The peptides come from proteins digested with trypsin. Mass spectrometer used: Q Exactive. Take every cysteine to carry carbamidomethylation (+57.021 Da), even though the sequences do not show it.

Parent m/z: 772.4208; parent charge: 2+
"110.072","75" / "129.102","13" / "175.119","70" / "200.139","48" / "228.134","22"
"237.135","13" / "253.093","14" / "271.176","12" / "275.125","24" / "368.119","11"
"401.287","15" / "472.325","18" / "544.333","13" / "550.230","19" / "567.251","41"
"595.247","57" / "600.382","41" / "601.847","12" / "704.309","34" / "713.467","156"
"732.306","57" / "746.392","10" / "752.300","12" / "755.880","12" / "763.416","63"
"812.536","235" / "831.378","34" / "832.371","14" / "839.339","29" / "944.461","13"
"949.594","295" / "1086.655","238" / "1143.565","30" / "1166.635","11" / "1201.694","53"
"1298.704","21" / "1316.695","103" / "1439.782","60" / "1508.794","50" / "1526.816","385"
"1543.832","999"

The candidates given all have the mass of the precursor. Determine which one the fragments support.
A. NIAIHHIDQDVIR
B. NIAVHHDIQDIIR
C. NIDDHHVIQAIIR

The answer is NIDDHHVIQAIIR, option C.

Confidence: 99%
Assignments: 110.072 (Imm-H); 175.119 (y1+); 200.139 (a2+); 228.134 (b2+); 237.135 (internal HV); 253.093 (internal DH); 271.176 (y2-NH3+); 275.125 (internal HH); 368.119 (internal DDH); 401.287 (y3+); 472.325 (y4+); 567.251 (a5+); 595.247 (b5+); 600.382 (y5+); 704.309 (a6+); 713.467 (y6+); 732.306 (b6+); 763.416 (prec-H2O++); 812.536 (y7+); 831.378 (b7+); 944.461 (b8+); 949.594 (y8+); 1086.655 (y9+); 1143.565 (b10+); 1298.704 (y11-H2O+); 1543.832 (prec+)